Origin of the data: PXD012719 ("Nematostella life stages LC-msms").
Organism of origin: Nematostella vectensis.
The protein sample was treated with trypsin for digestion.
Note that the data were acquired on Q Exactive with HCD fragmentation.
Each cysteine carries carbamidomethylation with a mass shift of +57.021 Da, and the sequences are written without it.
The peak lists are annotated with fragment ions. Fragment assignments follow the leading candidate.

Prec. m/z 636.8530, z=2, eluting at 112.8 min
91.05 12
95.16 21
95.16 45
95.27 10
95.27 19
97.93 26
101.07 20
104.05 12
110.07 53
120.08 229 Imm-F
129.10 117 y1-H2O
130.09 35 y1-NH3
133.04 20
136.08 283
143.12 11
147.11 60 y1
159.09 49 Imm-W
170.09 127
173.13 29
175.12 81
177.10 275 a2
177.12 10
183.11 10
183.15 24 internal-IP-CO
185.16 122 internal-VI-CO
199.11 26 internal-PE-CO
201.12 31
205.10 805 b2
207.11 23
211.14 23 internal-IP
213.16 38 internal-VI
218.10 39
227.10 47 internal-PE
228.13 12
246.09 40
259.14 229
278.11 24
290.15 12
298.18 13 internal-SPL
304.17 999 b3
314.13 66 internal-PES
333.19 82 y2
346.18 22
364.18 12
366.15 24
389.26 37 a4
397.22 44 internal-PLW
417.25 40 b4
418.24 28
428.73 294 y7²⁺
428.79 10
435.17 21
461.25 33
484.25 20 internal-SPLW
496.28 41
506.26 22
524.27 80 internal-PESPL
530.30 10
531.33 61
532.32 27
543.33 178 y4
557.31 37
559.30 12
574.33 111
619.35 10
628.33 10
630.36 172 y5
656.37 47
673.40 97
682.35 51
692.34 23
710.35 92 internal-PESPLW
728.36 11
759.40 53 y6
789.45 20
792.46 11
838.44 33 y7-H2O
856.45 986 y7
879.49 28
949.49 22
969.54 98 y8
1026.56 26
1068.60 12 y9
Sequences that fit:
#1 GFVIPESPLWK	confident
Precursor error: +0.0 ppm; Bond coverage: 8 of 10; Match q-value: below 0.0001; Species: Nematostella vectensis; Residues the ladder does not order: G1-F2, P8-L9